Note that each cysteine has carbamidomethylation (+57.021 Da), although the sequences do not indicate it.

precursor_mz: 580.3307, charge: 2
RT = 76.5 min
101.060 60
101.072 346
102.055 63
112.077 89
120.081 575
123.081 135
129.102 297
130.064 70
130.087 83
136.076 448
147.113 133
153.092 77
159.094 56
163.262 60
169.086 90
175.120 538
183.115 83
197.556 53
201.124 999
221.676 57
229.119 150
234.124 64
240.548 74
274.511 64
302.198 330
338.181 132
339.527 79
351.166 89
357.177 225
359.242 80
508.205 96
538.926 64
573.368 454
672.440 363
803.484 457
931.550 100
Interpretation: DLQMVTIAIR (99%)
Mods: none; Elemental formula: C50H90N14O15S; Precursor mass error: +3.2 ppm; Matched intensity: 52%; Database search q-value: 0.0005; From protein: Prohibitin (PHATRDRAFT_12799, B7G0J8); Protein positions: 60-69; Taxon: Phaeodactylum tricornutum; Precursor neutral mass: 1158.647 Da
Matched peaks:
* 175.120 = y_1+
* 359.242 = y_3+
* 573.368 = y_5+
* 672.440 = y_6+
* 803.484 = y_7+
* 931.550 = y_8+
* 229.119 = b_2+
* 357.177 = b_3+
* 201.124 = a_2+
* 101.072 = imm Q

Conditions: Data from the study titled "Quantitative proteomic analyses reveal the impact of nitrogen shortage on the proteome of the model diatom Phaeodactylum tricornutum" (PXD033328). Material from Phaeodactylum tricornutum was analysed. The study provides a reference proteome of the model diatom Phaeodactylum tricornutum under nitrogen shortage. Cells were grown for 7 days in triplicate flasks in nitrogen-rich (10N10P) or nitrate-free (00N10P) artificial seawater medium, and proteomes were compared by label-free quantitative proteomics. Recorded for this sample: strain: Pt1 CCMP2561; material: cells; time: 7 days. The peptides result from digestion with trypsin. Instrument used: Q Exactive HF. Fragmentation used: HCD.